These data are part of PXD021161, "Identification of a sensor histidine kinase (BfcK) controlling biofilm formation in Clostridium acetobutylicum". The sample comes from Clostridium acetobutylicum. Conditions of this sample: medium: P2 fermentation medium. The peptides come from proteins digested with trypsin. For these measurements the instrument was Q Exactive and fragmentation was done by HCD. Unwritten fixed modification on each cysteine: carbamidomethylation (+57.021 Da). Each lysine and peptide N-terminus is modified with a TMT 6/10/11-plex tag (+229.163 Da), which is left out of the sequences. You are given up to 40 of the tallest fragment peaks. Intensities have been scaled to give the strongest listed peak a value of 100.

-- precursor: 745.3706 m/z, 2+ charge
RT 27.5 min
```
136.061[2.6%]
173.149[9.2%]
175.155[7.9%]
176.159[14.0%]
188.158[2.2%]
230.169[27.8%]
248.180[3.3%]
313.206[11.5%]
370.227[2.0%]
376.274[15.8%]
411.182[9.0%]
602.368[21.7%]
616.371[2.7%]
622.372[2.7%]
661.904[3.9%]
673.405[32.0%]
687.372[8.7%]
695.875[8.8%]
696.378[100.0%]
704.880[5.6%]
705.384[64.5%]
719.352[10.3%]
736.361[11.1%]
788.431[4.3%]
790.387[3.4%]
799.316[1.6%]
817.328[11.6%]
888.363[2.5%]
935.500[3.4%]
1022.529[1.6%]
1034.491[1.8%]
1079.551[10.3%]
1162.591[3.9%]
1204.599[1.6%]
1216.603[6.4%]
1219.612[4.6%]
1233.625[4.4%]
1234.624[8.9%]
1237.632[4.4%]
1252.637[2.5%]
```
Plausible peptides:
1) T[Phospho]GSFDAPEK, probability 99%
Chemical formula: C57[13C]8H103N12[15N]2O23P; Precursor mass error: -0.0 ppm; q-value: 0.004; From protein: Cell division protein FtsZ (ftsZ, Q97IE9); Cleavage: one end was not made by the enzyme
Fragment matches:
```
136.061[2.6%] = ?
173.149[9.2%] = ?
175.155[7.9%] = ?
176.159[14.0%] = ?
188.158[2.2%] = ?
230.169[27.8%] = intact tag
248.180[3.3%] = ?
313.206[11.5%] = ?
370.227[2.0%] = b2-H3PO4
376.274[15.8%] = y1
411.182[9.0%] = b1
602.368[21.7%] = y3
616.371[2.7%] = ?
622.372[2.7%] = ?
661.904[3.9%] = ?
673.405[32.0%] = y4
687.372[8.7%] = ?
695.875[8.8%] = ?
696.378[100.0%] = precursor-H3PO4++
704.880[5.6%] = ?
705.384[64.5%] = ?
719.352[10.3%] = b5-H3PO4
736.361[11.1%] = precursor-H2O++
788.431[4.3%] = y5
790.387[3.4%] = b6-H3PO4
799.316[1.6%] = b5-H2O
817.328[11.6%] = b5
888.363[2.5%] = b6
935.500[3.4%] = y6
1022.529[1.6%] = y7
1034.491[1.8%] = ?
1079.551[10.3%] = y8
1162.591[3.9%] = ?
1204.599[1.6%] = ?
1216.603[6.4%] = ?
1219.612[4.6%] = ?
1233.625[4.4%] = ?
1234.624[8.9%] = ?
1237.632[4.4%] = ?
1252.637[2.5%] = ?
```